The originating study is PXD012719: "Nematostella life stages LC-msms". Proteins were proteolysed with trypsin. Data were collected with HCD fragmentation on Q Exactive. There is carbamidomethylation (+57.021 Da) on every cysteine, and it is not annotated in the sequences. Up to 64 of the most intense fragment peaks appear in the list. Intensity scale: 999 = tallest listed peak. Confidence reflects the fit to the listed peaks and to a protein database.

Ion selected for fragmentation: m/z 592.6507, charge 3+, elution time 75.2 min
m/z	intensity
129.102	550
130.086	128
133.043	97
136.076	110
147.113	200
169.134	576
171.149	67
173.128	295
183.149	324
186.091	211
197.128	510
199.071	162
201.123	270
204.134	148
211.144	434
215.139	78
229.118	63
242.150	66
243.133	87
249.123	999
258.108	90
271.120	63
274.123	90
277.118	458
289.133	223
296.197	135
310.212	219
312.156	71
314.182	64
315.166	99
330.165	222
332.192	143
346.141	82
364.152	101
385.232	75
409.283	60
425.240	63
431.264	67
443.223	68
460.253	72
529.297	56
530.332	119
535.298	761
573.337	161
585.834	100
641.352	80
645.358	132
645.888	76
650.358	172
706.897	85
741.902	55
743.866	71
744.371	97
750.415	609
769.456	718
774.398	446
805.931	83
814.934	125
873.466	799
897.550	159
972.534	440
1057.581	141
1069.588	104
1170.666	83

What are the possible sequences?
FESLELCKPVLQQGK (99%)

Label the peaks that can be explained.
147.113 is y1+; 204.134 is y2+; 332.192 is y3+; 460.253 is y4+; 573.337 is y5+; 769.456 is y7+; 385.232 is y7++; 897.550 is y8+; 1057.581 is y9+; 529.297 is y9++; 1170.666 is y10+; 585.834 is y10++; 650.358 is y11++; 706.897 is y12++; 750.415 is y13++; 814.934 is y14++; 277.118 is b2+; 364.152 is b3+; 129.102 is y1-H2O+; 130.086 is y1-NH3+; 314.182 is y3-H2O+; 315.166 is y3-NH3+; 443.223 is y4-NH3+; 641.352 is y11-H2O++; 741.902 is y13-NH3++; 805.931 is y14-H2O++; 346.141 is b3-H2O+; 249.123 is a2+; 312.156 is internal ESL-H2O; 330.165 is internal ESL; 133.043 is immonium C(cam)
Likely also present: LPVVEDVNGIK, 2+, precursor 591.84. Ions: 211.144 is b2+; 310.212 is b3+; 409.283 is b4+; 530.332 is y5+; 645.358 is y6+; 774.398 is y7+; 873.466 is y8+; 972.534 is y9+; 1069.588 is y10+